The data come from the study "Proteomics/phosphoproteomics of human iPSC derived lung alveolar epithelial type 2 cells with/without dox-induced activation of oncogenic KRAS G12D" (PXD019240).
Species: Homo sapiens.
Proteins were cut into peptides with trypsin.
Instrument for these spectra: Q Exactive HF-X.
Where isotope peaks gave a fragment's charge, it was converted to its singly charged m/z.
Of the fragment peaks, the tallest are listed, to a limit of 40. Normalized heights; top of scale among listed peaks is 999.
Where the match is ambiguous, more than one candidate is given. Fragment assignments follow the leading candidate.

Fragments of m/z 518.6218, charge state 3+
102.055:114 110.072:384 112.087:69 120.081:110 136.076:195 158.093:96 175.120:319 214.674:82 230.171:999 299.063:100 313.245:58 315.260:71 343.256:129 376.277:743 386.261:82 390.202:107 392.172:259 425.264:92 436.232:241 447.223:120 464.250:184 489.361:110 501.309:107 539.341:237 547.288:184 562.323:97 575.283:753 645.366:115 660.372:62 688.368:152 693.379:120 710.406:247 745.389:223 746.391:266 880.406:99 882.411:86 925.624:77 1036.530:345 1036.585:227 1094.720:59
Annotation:
376.277 → y1 +K[+229.1629]
539.341 → y2 +Y
710.406 → y4 +GN
390.202 → b1 +[+229.1629]-C[+57.0215]
447.223 → b2 +G
575.283 → b3 +Q
688.368 → b4 +L
745.389 → b5 +G
693.379 → y4-NH3
547.288 → a3
660.372 → a4
136.076 → immonium Y
230.171 → intact tag
Matches:
* [+229.1629]-C[+57.0215]GQLGVGNYK[+229.1629] (0.99)
Theoretical neutral mass: 1552.8437 Da
Matched intensity: 51%
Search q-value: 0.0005